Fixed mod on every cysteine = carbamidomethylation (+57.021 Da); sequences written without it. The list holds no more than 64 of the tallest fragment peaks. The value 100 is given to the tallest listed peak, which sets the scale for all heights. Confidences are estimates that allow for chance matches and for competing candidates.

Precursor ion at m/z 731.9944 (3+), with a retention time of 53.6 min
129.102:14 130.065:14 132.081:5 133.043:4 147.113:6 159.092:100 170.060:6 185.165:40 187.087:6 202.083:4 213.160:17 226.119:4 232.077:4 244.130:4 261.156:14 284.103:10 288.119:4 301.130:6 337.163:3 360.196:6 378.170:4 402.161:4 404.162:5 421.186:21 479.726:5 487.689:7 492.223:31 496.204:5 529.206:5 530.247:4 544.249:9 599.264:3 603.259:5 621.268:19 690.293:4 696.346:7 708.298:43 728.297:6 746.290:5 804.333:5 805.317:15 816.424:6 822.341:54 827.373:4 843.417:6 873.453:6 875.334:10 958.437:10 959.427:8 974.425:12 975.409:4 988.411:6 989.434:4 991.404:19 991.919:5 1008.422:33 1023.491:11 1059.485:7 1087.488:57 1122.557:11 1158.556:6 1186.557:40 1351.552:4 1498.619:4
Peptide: VLM(+15.99)AQHFDEVWNSEACNK (99%)
Chemical formula: C94H140N26O31S2 | Precursor error: -0.3 ppm | Share of listed intensity explained: 82% | Cleavages seen: 14 of 17 | Source protein: ATP-dependent DNA helicase Q1 (RECQL, P46063) | Taxon: Homo sapiens
Peak assignments:
ion	m/z
y1-18	129.102
C(cam) immonium	133.043
y1	147.113
W immonium	159.092
a2	185.165
int NS	202.083
b2	213.160
int AC	232.077
y2-17	244.130
y2	261.156
int SEA	288.119
int WN	301.130
int AQH	337.163
b3	360.196
int NSEA	402.161
y3-17	404.162
y3	421.186
b8^2	479.726
y4	492.223
y8-17^2	496.204
int HFDE	529.206
b9^2	544.249
y5-18	603.259
y5	621.268
y6-18	690.293
b6	696.346
y6	708.298
y7-18	804.333
y7-17	805.317
y7	822.341
b7	843.417
b8	958.437
y16^2	991.404
y8	1008.422
b9-64	1023.491
b9	1087.488
b10-64	1122.557
a10	1158.556
b10	1186.557
y11	1351.552
y12	1498.619

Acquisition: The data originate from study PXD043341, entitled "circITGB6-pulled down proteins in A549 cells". organism=Homo sapiens. Sample conditions: strain: A549; material: cell lysate pull-down eluate. Digestion enzyme: trypsin. MS/MS on Q Exactive, fragmentation by HCD.